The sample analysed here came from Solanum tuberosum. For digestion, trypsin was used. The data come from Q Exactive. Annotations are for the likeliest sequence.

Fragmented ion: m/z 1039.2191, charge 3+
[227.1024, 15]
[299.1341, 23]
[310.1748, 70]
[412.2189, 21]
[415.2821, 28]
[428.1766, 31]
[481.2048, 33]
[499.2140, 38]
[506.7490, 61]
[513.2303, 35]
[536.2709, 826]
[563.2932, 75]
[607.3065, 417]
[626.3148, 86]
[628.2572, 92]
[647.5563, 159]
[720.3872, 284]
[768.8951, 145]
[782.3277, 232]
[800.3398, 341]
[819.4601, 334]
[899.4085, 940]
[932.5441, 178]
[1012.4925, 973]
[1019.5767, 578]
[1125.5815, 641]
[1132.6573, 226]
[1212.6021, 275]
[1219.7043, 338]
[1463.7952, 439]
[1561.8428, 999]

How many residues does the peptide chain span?
Its length is 30 residues.

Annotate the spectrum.
227.1024 [int. PE], 310.1748 [y2], 428.1766 [b4], 481.2048 [b5-H2O], 499.2140 [b5], 513.2303 [int. PQSAE], 536.2709 [y4], 607.3065 [y5], 628.2572 [b6], 720.3872 [y6], 782.3277 [b8-H2O], 800.3398 [b8], 819.4601 [y7], 899.4085 [b9], 932.5441 [y8], 1012.4925 [b10], 1019.5767 [y9], 1125.5815 [b11], 1132.6573 [y10], 1212.6021 [b12], 1561.8428 [y14]

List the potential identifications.
- DPQSAETAVLLSGATIVDQSISIVLAPEYK: confident, 99%

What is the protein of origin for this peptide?
RRM domain-containing protein (KY290_030264, A0ABQ7UN42), residues 51 to 80 (shared; other genes: 1).

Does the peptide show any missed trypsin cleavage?
There are none.

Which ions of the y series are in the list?
y2, y4, y5, y6, y7, y8, y9, y10 and y14.

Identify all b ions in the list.
b4, b5, b6, b8, b9, b10, b11 and b12.